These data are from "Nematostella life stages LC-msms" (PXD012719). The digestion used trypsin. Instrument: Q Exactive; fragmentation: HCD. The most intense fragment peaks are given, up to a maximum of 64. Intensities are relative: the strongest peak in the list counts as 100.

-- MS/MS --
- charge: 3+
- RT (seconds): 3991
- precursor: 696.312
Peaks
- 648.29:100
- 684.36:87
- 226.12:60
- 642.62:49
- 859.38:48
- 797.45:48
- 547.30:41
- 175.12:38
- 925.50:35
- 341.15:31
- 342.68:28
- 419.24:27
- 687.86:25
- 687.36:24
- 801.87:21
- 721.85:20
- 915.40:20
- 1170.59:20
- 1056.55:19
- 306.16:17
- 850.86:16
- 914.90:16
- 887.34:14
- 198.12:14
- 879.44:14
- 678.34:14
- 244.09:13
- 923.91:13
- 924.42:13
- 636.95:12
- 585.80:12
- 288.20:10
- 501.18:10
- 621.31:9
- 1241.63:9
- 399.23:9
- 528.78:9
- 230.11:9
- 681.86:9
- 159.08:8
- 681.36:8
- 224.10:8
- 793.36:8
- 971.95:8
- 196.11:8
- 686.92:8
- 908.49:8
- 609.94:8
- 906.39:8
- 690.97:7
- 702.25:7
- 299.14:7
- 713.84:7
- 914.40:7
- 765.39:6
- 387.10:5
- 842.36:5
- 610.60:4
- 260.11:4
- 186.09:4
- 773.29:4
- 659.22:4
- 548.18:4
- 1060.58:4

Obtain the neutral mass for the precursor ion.
The m/z less the proton mass (1.00728), all multiplied by 3, is 2085.914 Da.

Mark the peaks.
y1: 175.12
int. NA: 186.09
int. PQ-CO: 198.12
b3-H2O: 224.10
int. PQ: 226.12
int. QD: 244.09
int. MQ: 260.11
y2: 306.16
int. PQD: 341.15
y5++: 342.68
y6++: 399.23
y3: 419.24
int. PQDC[+57.0215]: 501.18
y8++: 528.78
y4: 547.30
y9++: 585.80
y10++: 621.31
y16+++: 648.29
y11++: 678.34
y5: 684.36
int. PQDC[+57.0215]SN: 702.25
y12++: 721.85
y13-NH3++: 793.36
y6: 797.45
y13++: 801.87
y14-NH3++: 850.86
y14++: 859.38
y15-H2O++: 914.40
y15-NH3++: 914.90
y15-NH3++ isotope: 915.40
y7: 925.50
y16++: 971.95
y8: 1056.55
y9: 1170.59
y10: 1241.63

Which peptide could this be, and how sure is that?
GSPQDC[+57.0215]SNANMQIHQLMR
Match probability: 99%